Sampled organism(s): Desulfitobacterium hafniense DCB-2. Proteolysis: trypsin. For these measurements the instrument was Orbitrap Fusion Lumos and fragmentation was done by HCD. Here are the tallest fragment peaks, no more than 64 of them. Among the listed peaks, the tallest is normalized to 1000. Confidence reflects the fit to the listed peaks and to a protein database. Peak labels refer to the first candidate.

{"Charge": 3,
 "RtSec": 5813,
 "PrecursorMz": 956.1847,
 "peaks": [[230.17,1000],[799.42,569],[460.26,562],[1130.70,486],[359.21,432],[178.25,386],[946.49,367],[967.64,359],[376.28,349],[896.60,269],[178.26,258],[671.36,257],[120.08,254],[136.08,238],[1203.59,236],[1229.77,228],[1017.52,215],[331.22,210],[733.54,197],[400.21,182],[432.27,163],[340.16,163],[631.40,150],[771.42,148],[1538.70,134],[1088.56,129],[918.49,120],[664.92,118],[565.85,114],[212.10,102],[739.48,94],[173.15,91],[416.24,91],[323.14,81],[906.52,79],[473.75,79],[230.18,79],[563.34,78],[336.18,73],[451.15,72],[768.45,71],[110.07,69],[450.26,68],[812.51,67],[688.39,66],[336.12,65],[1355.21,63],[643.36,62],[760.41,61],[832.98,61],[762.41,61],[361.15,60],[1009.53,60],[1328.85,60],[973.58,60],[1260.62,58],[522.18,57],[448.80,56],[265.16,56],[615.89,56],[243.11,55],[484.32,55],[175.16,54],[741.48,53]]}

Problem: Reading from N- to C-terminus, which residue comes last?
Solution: Lysine (K).

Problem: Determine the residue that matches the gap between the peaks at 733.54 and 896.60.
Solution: A residue mass of 163.06, that of tyrosine (Y), matches the observed gap of 163.06.

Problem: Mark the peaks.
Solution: {"y1 +K(tmt)": 376.28, "y2 +K(tmt)": 733.54, "y3 +Y": 896.60, "y3++": 448.80, "y4 +A": 967.64, "y4++": 484.32, "y5 +Y": 1130.70, "y5++": 565.85, "y6 +V": 1229.77, "y7 +V": 1328.85, "y7++": 664.92, "b1 +(tmt)-E": 359.21, "b2 +T": 460.26, "b4 +PN": 671.36, "b5 +Q": 799.42, "b6 +F": 946.49, "b7 +A": 1017.52, "b8 +A": 1088.56, "b9 +D": 1203.59, "b10 +G": 1260.62, "b12 +YD": 1538.70, "a1": 331.22, "a2": 432.27, "a4": 643.36, "a5": 771.42, "a6": 918.49, "int. PN": 212.10, "int. NQ": 243.11, "int. DGY": 336.12, "int. PNQ": 340.16, "int. DGYD": 451.15, "Imm-F": 120.08, "Imm-Y": 136.08, "cleaved tag": 230.17}

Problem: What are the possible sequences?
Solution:
1) (tmt)-ETPNQFAADGYDVVYAYK(tmt)K(tmt) - confident, 99%

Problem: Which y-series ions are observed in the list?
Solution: y1, y2, y3, y4, y5, y6 and y7.

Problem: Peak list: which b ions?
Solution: b1, b2, b4, b5, b6, b7, b8, b9, b10 and b12.